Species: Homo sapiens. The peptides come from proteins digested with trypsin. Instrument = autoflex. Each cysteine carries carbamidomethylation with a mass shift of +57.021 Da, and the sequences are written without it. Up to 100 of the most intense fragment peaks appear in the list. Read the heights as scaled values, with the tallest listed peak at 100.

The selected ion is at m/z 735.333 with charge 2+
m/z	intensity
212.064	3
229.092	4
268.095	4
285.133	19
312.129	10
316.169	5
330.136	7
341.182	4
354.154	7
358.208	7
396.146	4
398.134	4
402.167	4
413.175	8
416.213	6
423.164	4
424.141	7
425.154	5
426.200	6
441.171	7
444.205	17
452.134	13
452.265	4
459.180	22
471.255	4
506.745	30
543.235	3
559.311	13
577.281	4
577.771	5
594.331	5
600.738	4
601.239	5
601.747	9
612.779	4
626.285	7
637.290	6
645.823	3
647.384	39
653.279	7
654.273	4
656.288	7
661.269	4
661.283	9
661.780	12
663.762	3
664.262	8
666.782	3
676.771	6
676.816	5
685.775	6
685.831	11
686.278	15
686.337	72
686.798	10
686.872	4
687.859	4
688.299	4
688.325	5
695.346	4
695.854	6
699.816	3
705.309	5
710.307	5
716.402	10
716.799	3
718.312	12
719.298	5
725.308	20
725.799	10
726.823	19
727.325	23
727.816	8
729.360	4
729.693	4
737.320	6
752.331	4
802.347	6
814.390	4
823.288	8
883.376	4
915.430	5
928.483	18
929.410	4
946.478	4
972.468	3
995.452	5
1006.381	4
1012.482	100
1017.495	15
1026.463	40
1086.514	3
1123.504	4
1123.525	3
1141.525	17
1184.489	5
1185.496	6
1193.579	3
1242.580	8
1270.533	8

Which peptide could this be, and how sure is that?
AKDEPDS[Phospho]PVLYR
Est. probability: 99%
Alternatives: none

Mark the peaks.
a4	416.213
b4-H2O	426.200
b4	444.205
y5	647.384
b6	656.288
y11²⁺	699.816
y6-H3PO4	716.402
b7-H3PO4	725.308
parent-NH3²⁺	726.823
parent-NH3²⁺+i	727.325
y6	814.390
b7	823.288
y8-H3PO4	928.483
y7	929.410
y8	1026.463
y10	1270.533

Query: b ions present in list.
b4, b6 and b7.

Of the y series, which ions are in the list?
y5, y6, y7, y8, y10 and y11.